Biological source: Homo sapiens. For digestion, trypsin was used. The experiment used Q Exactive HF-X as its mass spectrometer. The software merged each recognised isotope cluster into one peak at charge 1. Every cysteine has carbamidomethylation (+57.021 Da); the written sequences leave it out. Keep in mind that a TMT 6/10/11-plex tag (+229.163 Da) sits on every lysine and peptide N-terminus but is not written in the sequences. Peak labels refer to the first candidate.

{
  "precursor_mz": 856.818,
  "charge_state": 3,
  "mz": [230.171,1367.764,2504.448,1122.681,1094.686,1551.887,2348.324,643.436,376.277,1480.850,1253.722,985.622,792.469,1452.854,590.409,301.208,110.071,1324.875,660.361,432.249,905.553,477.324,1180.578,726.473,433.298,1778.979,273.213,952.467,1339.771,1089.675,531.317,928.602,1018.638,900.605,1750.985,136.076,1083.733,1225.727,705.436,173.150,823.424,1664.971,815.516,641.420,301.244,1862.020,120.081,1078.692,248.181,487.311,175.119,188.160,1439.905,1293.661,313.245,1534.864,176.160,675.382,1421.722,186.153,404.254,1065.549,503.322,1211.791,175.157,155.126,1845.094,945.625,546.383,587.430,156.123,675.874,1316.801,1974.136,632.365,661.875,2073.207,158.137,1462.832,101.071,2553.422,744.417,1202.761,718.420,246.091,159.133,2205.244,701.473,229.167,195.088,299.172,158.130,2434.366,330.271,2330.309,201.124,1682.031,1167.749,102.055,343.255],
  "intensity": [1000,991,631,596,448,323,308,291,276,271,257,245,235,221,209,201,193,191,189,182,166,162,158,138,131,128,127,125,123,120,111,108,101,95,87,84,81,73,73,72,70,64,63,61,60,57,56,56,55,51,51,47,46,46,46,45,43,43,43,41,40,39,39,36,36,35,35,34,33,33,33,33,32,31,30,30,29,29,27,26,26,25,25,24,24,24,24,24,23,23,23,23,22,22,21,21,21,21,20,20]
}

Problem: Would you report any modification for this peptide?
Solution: Yes, it carries oxidation on M12.

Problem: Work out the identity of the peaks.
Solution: 101.071 immonium Q, 102.055 immonium E, 136.076 immonium Y, 230.171 intact tag, 273.213 a1, 301.208 b1, 376.277 y1, 404.254 a2, 432.249 b2, 433.298 y2, 503.322 a3, 531.317 b3, 546.383 y3, 632.365 a4, 643.436 y4, 660.361 b4, 726.473 y5-CH4SO, 823.424 b5, 952.467 b6, 1065.549 b7, 1083.733 y6-CH4SO, 1180.578 b8, 1211.791 y7-CH4SO, 1293.661 b9, 1324.875 y8-CH4SO, 1421.722 b10, 1439.905 y9-CH4SO, 1682.031 y11-CH4SO, 1750.985 a11, 1778.979 b11, 1845.094 y12-CH4SO, 1862.020 b12-CH4SO, 1974.136 y13-CH4SO, 2073.207 y14-CH4SO

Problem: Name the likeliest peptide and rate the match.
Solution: AMVEYEIDLQKM(ox)PLGK
Reliability: firm, 99%

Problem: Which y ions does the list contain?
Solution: y1, y2, y3 and y4.

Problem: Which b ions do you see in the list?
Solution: b1, b2, b3, b4, b5, b6, b7, b8, b9, b10 and b11.

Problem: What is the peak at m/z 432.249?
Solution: The peak at m/z 432.249 is assigned to b2, which represents the first 2 residues (AM), charge 1+.

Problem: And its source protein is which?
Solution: Poly [ADP-ribose] polymerase 1 (PARP1, P09874), residues 685 to 700.